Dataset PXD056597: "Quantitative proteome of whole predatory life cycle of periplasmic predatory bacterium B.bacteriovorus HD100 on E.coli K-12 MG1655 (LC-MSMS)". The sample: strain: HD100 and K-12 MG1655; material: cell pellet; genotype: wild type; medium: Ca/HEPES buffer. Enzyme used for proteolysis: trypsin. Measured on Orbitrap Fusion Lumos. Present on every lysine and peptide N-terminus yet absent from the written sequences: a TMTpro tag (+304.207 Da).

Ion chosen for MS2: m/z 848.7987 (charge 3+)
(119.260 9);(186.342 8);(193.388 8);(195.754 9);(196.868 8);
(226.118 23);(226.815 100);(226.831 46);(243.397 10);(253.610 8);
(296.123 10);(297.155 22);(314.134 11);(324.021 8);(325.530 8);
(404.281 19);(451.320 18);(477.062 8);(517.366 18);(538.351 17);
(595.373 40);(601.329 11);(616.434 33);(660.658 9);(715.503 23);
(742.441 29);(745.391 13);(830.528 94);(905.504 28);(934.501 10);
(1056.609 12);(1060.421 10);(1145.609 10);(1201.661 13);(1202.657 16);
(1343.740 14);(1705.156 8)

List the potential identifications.
1. VIVVDPESEAPQAYFGSK, probability 99%

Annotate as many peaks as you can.
int PQ 226.118
int PES-H2O 296.123
int APQ 297.155
int PES 314.134
b1 404.281
y1 451.320
b2 517.366
y2 538.351
y3 595.373
y8(2+) 601.329
b3 616.434
b4 715.503
y4 742.441
b5 830.528
y5 905.504
y8 1201.661
y8 M+1 1202.657
b10 1343.740

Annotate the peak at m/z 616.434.
m/z 616.434 corresponds to b3, i.e. the first 3 residues (VIV), charge 1+.

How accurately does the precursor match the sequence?
Calculation gives m/z 848.7996, hence an error of -1.0 ppm.

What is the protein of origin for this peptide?
PLD phosphodiesterase domain-containing protein (Bd3603, Q6MHE6), residues 369 to 386.

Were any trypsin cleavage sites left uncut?
No missed sites.